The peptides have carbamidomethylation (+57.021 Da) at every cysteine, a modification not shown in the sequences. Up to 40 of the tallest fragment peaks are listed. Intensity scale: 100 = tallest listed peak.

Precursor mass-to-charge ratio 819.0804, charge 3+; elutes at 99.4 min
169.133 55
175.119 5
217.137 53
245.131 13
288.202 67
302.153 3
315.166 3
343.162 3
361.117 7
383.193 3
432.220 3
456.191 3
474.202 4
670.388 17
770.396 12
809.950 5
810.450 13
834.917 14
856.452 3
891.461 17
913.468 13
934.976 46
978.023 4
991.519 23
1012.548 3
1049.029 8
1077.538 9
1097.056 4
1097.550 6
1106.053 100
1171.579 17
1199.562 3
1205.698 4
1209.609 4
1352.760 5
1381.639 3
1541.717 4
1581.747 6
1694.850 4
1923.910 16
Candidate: LMGGDLSLENQREVGGEPVADIR
P(correct): 99%
Could also be: none in contention
Molecular formula: C102H171N31O37S | Monoisotopic mass: 2454.2173 Da | Precursor mass error: +0.8 ppm | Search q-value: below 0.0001 | Precursor neutral mass: 2454.219 Da | Order taken from the database: N10-E13, G16-E17, P18-D21
Assigned peaks: 1106.053 is y_21(2+); 288.202 is y_2; 217.137 is a_2; 934.976 is y_17(2+); 991.519 is y_18(2+); 891.461 is y_16(2+); 670.388 is y_6; 1171.579 is y_22(2+); 834.917 is y_15(2+); 245.131 is b_2; 913.468 is y_9; 770.396 is y_14(2+); 1077.538 is y_20(2+); 1049.029 is y_19(2+); 361.117 is MGGD internal; 1097.550 is y_21-H2O(2+)+i; 175.119 is y_1; 474.202 is b_5; 1097.056 is y_21-H2O(2+); 456.191 is b_5-H2O; 383.193 is GEPV internal; 343.162 is GGDL internal; 302.153 is b_3; 856.452 is y_8; 1012.548 is y_10

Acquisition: The origin of the sample is Pseudomonas aeruginosa PAO1. Recorded for this sample: strain: PAO1; material: cell lysate; medium: iron-starvation medium. Proteolysis was carried out with trypsin. The mass spectrometer was Q Exactive.